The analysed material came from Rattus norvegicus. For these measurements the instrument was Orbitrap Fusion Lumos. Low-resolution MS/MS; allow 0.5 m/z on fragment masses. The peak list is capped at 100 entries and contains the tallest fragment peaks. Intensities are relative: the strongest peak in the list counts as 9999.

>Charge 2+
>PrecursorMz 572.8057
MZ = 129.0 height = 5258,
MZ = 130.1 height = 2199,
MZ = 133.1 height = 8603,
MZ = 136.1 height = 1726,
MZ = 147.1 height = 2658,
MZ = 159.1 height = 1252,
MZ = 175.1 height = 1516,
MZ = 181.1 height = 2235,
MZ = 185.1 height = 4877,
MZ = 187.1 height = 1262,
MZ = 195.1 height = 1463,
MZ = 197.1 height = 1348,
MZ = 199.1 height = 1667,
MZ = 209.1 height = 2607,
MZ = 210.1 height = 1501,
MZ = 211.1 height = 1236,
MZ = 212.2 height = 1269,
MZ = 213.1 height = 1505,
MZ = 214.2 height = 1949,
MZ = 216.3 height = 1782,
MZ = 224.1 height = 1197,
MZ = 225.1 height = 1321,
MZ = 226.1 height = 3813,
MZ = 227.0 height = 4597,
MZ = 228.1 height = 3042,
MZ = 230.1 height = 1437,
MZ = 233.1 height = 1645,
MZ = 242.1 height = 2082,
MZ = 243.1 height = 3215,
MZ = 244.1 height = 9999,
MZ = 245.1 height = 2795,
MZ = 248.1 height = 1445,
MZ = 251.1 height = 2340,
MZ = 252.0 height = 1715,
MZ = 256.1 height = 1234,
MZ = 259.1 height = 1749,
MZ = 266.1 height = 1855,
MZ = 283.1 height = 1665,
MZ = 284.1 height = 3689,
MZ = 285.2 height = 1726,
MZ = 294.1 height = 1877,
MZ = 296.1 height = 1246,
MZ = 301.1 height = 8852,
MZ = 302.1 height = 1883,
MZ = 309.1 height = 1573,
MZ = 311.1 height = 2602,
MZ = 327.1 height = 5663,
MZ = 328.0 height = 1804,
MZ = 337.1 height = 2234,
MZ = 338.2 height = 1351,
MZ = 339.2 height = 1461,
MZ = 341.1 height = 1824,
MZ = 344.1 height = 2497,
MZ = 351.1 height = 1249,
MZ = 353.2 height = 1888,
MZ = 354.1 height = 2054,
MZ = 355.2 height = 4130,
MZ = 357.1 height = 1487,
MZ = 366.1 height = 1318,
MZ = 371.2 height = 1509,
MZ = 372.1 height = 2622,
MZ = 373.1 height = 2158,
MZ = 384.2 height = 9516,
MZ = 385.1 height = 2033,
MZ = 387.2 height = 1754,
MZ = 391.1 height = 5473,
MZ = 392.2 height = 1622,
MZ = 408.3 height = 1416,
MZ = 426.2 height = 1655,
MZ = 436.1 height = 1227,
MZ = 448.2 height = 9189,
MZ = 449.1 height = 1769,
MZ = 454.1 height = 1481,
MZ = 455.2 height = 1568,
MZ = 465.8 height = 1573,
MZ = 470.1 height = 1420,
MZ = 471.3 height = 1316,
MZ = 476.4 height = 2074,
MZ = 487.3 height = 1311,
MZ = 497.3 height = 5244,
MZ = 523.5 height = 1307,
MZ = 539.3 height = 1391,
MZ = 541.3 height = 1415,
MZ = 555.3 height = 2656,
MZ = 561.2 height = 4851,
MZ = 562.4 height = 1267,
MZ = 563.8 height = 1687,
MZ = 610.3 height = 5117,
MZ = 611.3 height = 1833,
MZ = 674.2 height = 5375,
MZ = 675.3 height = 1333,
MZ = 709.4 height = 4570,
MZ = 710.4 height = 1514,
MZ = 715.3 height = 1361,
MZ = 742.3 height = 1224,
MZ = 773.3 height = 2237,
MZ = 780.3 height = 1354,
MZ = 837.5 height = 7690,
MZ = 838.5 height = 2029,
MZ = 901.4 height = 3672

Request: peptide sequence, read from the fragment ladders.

The precursor at m/z 572.8057, charge 2+, has a neutral mass of 1143.597 Da.

y series, read from the C-terminus, starting from water plus a proton (19.018):
y1 147.1: +128.1 = K/Q
y2 294.1: +147.0 = tentatively F, or M(+15.99)
y3 391.1: +97.0 = P
y4 448.2: +57.1 = G
y5 561.2: +113.0 = L/I
y6 674.2: +113.0 = L/I
y7 773.3: +99.1 = V
y 901.4: +128.1 = a gap that may be K/Q, or A + G (this step gives no order)
Taking the last y ion from MH+ leaves 243.2 = a gap that may be D + K/Q, or E + N, or G + W, or R + S (this step gives no order)

b series read N-terminus first; origin at a proton (1.007):
b2 244.1: +243.1 = a gap that may be D + K/Q, or E + N, or G + W, or R + S (this step gives no order)
b3 301.1: +57.0 = G
b4 372.1: +71.0 = A

Result: {243.1}GAVLLGP{147.0}(K/Q), incomplete where a mass is shown. I and L are not distinguished.

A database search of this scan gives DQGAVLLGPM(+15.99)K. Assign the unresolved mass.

DQ accounts for the 243.1 gap (calc. 243.086).
M(+15.99) accounts for the 147.0 gap (calc. 147.035).
Calculated mass 1143.596 Da; observed 1143.597 Da.

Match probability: 99%
Ions assigned: 129.0 [y1-H2O]; 147.1 [y1]; 226.1 [b2-H2O]; 227.0 [b2-NH3]; 244.1 [b2]; 283.1 [b3-H2O]; 284.1 [b3-NH3]; 294.1 [y2]; 301.1 [b3]; 344.1 [a4]; 354.1 [b4-H2O]; 372.1 [b4]; 391.1 [y3]; 392.2 [y3 iso1]; 448.2 [y4]; 449.1 [y4 iso1]; 454.1 [b5-NH3]; 561.2 [y5]; 562.4 [y5 iso1]; 563.8 [prec-H2O^2]; 674.2 [y6]; 675.3 [y6 iso1]; 773.3 [y7]; 901.4 [y9]